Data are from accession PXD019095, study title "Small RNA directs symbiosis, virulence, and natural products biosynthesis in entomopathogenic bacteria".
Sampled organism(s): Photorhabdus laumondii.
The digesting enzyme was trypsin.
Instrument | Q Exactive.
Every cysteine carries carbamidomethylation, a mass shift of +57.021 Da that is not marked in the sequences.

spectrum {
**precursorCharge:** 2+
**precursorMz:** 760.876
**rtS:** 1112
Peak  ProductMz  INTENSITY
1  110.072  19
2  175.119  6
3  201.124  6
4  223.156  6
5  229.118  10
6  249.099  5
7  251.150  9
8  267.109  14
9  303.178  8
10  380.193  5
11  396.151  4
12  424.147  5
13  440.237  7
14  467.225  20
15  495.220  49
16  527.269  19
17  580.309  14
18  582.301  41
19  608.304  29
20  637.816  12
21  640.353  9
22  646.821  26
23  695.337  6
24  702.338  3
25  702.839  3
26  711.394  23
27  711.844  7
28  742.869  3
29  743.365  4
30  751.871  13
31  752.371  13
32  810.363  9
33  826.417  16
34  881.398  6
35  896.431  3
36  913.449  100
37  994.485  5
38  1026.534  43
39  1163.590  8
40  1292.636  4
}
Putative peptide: VEEHISDAISHGAR
Match confidence: near certain, 99%
Alternatives: nothing close
Mods: none
Elemental formula: C63H101N21O23
From protein: Succinate-semialdehyde dehydrogenase (GPY51_03460, A0A6L9JMJ0)
Residues: 342-355
Observed mass: 1519.737 Da
Fragment ions: {"110.07": "imm(H)", "175.12": "y1", "201.12": "a2", "223.16": "internal-HI-CO", "229.12": "b2", "249.10": "internal-EH-H2O", "251.15": "internal-HI", "267.11": "internal-EH", "303.18": "y3", "380.19": "internal-EHI", "396.15": "internal-EEH", "440.24": "y4", "467.23": "a4", "495.22": "b4", "527.27": "y5", "580.31": "a5", "582.30": "y11++", "608.30": "b5", "637.82": "y12-H2O++", "640.35": "y6", "646.82": "y12++", "695.34": "b6", "702.34": "y13-H2O++", "702.84": "y13-H2O++ M+1", "711.39": "y7", "751.87": "precursor-H2O++", "752.37": "precursor-H2O++ M+1", "810.36": "b7", "826.42": "y8", "881.40": "b8", "896.43": "y9-NH3", "913.45": "y9", "994.49": "b9", "1026.53": "y10", "1163.59": "y11", "1292.64": "y12"}